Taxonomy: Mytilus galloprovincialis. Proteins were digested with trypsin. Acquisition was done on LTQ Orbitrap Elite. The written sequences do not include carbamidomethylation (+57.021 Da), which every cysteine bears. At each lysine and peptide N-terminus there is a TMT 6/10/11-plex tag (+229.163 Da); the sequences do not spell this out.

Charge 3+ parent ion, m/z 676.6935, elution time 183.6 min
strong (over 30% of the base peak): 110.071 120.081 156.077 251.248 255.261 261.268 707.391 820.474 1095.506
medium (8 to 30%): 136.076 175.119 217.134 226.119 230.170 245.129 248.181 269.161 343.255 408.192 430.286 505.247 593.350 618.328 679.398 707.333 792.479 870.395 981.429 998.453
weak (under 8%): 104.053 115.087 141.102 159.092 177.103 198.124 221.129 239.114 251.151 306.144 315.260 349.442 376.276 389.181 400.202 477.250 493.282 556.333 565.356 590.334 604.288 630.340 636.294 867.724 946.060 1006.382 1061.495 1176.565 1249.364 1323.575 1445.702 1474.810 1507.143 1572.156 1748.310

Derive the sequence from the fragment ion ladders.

Since the precursor at m/z 676.6935 has charge 3+, its neutral mass is 2027.059 Da.

Stepping through the y ions from the C-terminus, beginning from water plus a proton (19.018):
y1 175.119: +156.101 = R
y ion 636.294: +461.175 = residues not identified by this step
y ion 707.333: +71.039 = A
y ion 870.395: +163.062 = Y
y ion 998.453: +128.058 = Q
y ion 1095.506: +97.053 = P
The last y ion falls 932.56 short of MH+, which corresponds to residues not identified by this step

Series: b; read from: N-terminus; start: a proton (1.007):
b1 343.255: +342.248 = L/I with the terminal +229.16
b2 430.286: +87.031 = S
b3 593.350: +163.064 = Y
b4 707.391: +114.041 = N
b5 820.474: +113.083 = L/I

Between the cleavages of b 820.474 and y 1095.506, by the precursor mass: 113.09 = L/I

That gives LSYNLLPQYA[461.175 Da]R; these steps do not settle the rest. Any L could be I.

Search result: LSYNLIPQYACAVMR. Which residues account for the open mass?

The gap of 461.175 is C(cam)AVM, calculated 461.177.
The peptide's calculated mass is 2027.054 Da.

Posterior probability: 0.99
Peak identities: 104.053 immonium M, 136.076 immonium Y, 175.119 y1+, 230.170 intact tag, 315.260 a1+, 343.255 b1+, 389.181 internal-PQY, 430.286 b2+, 565.356 a3+, 593.350 b3+, 636.294 y5+, 679.398 a4+, 707.333 y6+, 707.391 b4+, 792.479 a5+, 820.474 b5+, 870.395 y7+, 981.429 y8-NH3+, 998.453 y8+, 1095.506 y9+